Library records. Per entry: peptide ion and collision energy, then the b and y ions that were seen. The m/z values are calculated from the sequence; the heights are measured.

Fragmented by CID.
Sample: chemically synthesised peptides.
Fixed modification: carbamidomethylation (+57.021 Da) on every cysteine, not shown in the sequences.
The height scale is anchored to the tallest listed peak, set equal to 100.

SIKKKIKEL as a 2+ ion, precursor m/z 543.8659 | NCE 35
201.123 5 b2
229.160 1 b4++
261.145 4 y2
293.208 1 b5++
329.218 4 b3
349.750 1 b6++
379.760 1 y6++
389.239 17 y3
413.797 49 b7++
443.808 100 y7++
457.313 12 b4
478.319 83 b8++
500.350 7 y8++
502.324 11 y4
585.408 8 b5
630.419 34 y5
698.492 23 b6
758.513 56 y6
826.587 21 b7
886.608 29 y7
955.630 1 b8
999.693 1 y8

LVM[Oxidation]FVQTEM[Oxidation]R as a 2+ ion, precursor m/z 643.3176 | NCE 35
213.160 4 b2
322.154 9 y2
360.195 29 b3
390.189 1 y6++
451.197 17 y3
507.264 18 b4
537.241 100 y8++
552.245 47 y4
586.776 8 y9++
606.332 55 b5
680.303 82 y5
734.391 24 b6
779.372 31 y6
835.438 11 b7
926.440 68 y7
964.481 5 b8
1073.475 24 y8
1111.516 6 b9

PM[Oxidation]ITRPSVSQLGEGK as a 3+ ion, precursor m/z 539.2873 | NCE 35
167.092 1 y3++
195.603 1 y4++
204.134 22 y2
245.095 21 b2
252.145 1 y5++
308.168 7 b5++
316.174 1 y6++
333.177 2 y3
358.180 6 b3
359.690 2 y7++
390.198 12 y4
400.210 5 b7++
409.224 1 y8++
449.744 2 b8++
452.740 2 y9++
459.227 3 b4
493.260 8 b9++
501.267 14 y10++
503.282 16 y5
557.290 17 b10++
579.317 6 y11++
613.832 12 b11++
615.328 8 b5
629.841 25 y12++
631.341 5 y6
642.342 17 b12++
686.383 100 y13++
706.864 39 b13++
712.381 2 b6
718.373 13 y7
735.375 8 b14++
759.901 75 y14++
799.413 3 b7
817.441 3 y8
898.482 6 b8
904.473 1 y9
985.514 1 b9
1001.526 8 y10
1113.572 3 b10
1157.627 1 y11
1226.656 1 b11
1258.675 1 y12
1283.678 1 b12

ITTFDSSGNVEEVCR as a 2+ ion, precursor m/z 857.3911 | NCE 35
316.187 1 b3
335.150 41 y2
434.218 39 y3
463.255 2 b4
525.238 1 y9++
563.261 55 y4
568.754 4 y10++
578.282 20 b5
665.314 9 b6
692.303 100 y5
699.801 12 y12++
750.325 58 y13++
752.346 9 b7
791.372 43 y6
800.849 10 y14++
809.368 7 b8
905.415 24 y7
923.411 11 b9
962.436 67 y8
1022.479 41 b10
1049.468 44 y9
1136.500 57 y10
1151.521 23 b11
1251.527 39 y11
1280.564 16 b12
1379.633 28 b13
1398.595 12 y12
1499.643 6 y13
1539.663 9 b14

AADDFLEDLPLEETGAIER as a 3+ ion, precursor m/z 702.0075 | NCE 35
209.126 1 y3++
258.108 8 b3
273.156 1 y5++
304.162 7 y2
323.680 2 y6++
373.135 24 b4
417.246 13 y3
452.722 2 y8++
488.283 8 y4
520.204 67 b5
545.304 23 y5
557.791 42 y10++
614.333 11 y11++
633.288 100 b6
646.352 12 y6
671.846 21 y12++
736.367 24 y13++
762.330 57 b7
775.394 15 y7
792.909 30 y14++
866.444 13 y15++
877.357 35 b8
904.437 11 y8
923.957 6 y16++
990.441 62 b9
1016.989 1 y18++
1017.521 2 y9
1087.494 6 b10
1114.574 6 y10
1200.578 9 b11
1227.658 1 y11
1329.621 6 b12
1342.685 1 y12
1458.663 1 b13
1687.770 1 b16

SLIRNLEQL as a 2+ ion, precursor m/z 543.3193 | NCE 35
201.123 5 b2
260.160 13 y2
314.207 2 b3
349.221 1 b6++
389.203 6 y3
413.743 11 b7++
443.261 3 y7++
470.309 8 b4
477.772 100 b8++
499.803 1 y8++
502.287 1 y4
584.352 2 b5
616.330 4 y5
697.436 21 b6
772.431 6 y6
826.478 41 b7
885.515 8 y7
954.537 11 b8
998.599 1 y8

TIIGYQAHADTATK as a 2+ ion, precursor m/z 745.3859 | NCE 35
215.139 2 b2
248.160 3 y2
319.198 2 y3
328.223 2 b3
372.188 1 y7++
385.245 2 b4
420.245 16 y4
471.736 1 y9++
478.253 1 b9++
535.272 9 y5
548.308 2 b5
553.267 6 y10++
581.778 27 y11++
586.291 1 b11++
606.309 14 y6
638.320 100 y12++
672.333 1 b13++
676.366 3 b6
694.862 4 y13++
814.405 29 y8
884.462 8 b8
942.464 20 y9
955.500 6 b9
1070.526 19 b10
1105.527 11 y10
1162.549 30 y11
1171.574 3 b11
1242.611 5 b12
1275.633 14 y12
1343.659 5 b13

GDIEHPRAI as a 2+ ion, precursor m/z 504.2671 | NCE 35
173.056 1 b2
203.139 1 y2
228.650 1 y4++
286.140 6 b3
297.180 20 y5++
325.151 1 b6++
359.240 4 y3
361.701 10 y6++
403.201 8 b7++
415.182 6 b4
418.243 51 y7++
438.720 10 b8++
456.293 100 y4
475.756 3 y8++
552.241 44 b5
593.352 44 y5
649.294 1 b6
722.394 16 y6
805.395 1 b7
835.478 1 y7
876.432 1 b8
950.505 1 y8

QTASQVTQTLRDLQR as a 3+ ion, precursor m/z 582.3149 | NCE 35
175.119 2 y1
230.114 5 b2
266.148 4 y4++
301.151 2 b3
303.178 6 y2
344.198 6 y5++
388.183 3 b4
400.741 7 y6++
416.262 7 y3
451.264 13 y7++
515.294 19 y8++
516.241 5 b5
531.289 10 y4
565.817 86 y9++
615.310 100 b6
615.352 100 y10++
665.341 3 b12++
679.381 54 y11++
687.390 2 y5
716.357 3 b7
721.884 5 b13++
722.897 60 y12++
758.416 35 y13++
808.939 8 y14++
844.416 4 b8
901.521 3 y7
945.464 1 b9
1029.580 1 y8
1130.628 1 y9
1229.696 1 y10

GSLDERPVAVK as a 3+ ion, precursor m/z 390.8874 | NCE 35
145.061 12 b2
147.113 1 y1
159.113 1 y3++
246.181 1 y2
257.173 4 y5++
258.145 3 b3
317.218 1 y3
329.661 4 b6++
335.224 4 y6++
373.172 13 b4
378.188 1 b7++
399.745 66 y7++
416.287 1 y4
427.722 1 b8++
457.259 52 y8++
463.241 1 b9++
502.214 1 b5
513.801 100 y9++
557.317 1 y10++
658.315 1 b6
669.441 1 y6
925.474 1 b9

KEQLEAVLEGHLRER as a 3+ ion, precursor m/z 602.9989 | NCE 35
175.119 1 y1
258.145 2 b2
287.177 1 y4++
304.162 1 y2
355.706 1 y5++
384.217 18 y6++
386.203 2 b3
399.721 1 b7++
448.738 2 y7++
456.263 1 b8++
460.263 1 y3
499.287 2 b4
505.281 5 y8++
549.295 3 b10++
554.815 6 y9++
573.347 4 y4
590.333 19 y10++
617.825 4 b11++
628.330 2 b5
654.855 17 y11++
699.367 3 b6
710.406 1 y5
711.397 22 y12++
752.418 4 b13++
767.427 18 y6
775.426 50 y13++
798.436 2 b7
816.939 8 b14++
839.947 100 y14++
896.470 1 y7
911.520 1 b8
1009.554 1 y8
1040.562 3 b9
1097.584 1 b10
1108.622 1 y9
1234.643 1 b11
1421.786 1 y12

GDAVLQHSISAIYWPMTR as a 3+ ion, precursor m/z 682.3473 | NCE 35
204.107 2 y3++
244.093 4 b3
252.634 2 y4++
276.167 7 y2
343.161 5 b4
345.673 13 y5++
361.185 3 b7++
407.207 8 y3
427.205 12 y6++
456.245 8 b5
461.243 12 b9++
483.747 4 y7++
504.260 90 y4
519.266 9 y8++
540.278 30 b11++
562.781 9 y9++
584.304 16 b6
596.820 52 b12++
619.324 9 y10++
678.351 1 b13++
690.339 78 y5
721.363 9 b7
731.369 14 y12++
771.391 71 b14++
808.395 4 b8
819.917 10 b15++
851.940 6 y14++
853.403 100 y6
901.475 12 y15++
921.479 11 b9
935.961 6 b17++
966.487 14 y7
994.507 3 y17++
1008.511 8 b10
1037.524 4 y8
1079.548 14 b11
1124.556 7 y9
1192.632 12 b12
1237.640 1 y10
1355.695 4 b13
1541.775 1 b14